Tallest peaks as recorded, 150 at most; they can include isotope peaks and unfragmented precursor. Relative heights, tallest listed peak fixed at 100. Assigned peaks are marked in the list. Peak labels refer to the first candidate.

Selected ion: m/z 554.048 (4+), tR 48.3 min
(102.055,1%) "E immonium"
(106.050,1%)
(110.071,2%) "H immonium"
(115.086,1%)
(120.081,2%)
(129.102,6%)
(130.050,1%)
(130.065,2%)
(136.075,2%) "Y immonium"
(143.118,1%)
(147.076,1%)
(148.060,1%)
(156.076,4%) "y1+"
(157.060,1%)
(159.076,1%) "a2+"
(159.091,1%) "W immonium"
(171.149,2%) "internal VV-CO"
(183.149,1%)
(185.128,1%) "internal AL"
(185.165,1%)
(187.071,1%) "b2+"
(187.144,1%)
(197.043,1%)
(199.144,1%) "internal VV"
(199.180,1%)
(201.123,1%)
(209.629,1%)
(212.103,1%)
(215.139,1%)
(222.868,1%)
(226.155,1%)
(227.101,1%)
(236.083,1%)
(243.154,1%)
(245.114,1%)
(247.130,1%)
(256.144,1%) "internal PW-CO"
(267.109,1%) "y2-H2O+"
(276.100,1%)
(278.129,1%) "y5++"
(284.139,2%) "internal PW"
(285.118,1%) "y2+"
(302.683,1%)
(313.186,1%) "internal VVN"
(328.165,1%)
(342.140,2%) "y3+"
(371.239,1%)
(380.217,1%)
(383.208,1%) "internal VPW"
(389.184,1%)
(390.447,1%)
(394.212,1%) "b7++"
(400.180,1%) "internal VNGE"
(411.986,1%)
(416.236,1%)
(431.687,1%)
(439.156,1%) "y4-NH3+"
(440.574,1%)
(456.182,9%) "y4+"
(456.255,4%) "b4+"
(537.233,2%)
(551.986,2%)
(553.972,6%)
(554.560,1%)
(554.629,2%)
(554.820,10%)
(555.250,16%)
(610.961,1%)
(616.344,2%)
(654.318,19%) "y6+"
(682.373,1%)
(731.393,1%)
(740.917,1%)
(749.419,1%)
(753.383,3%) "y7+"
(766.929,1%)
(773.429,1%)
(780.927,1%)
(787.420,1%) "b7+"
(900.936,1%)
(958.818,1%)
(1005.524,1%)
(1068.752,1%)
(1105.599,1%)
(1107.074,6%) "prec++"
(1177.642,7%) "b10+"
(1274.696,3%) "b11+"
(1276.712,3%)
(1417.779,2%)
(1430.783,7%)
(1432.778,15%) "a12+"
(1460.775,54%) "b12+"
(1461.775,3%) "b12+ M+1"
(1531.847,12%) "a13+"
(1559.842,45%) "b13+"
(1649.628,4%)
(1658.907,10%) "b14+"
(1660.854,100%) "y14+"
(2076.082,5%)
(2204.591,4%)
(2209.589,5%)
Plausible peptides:
1) DALRPPHKYVPWVVVNGEH (prob. 99%)
Share of listed intensity explained: 74%
Cleavages seen: 13 of 18
Protein: Gamma-interferon-inducible lysosomal thiol reductase (IFI30, A6QPN6)
Residues: 190-208
Species: Bos taurus
Observed mass: 2212.163 Da
Residues the ladder does not order: D1-A2, L3-R4, P6-H7, K8-V10

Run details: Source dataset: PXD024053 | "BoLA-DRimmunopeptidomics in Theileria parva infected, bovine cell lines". Species sampled: Bos taurus. Keep in mind that nobody digested this sample with a protease before measuring it.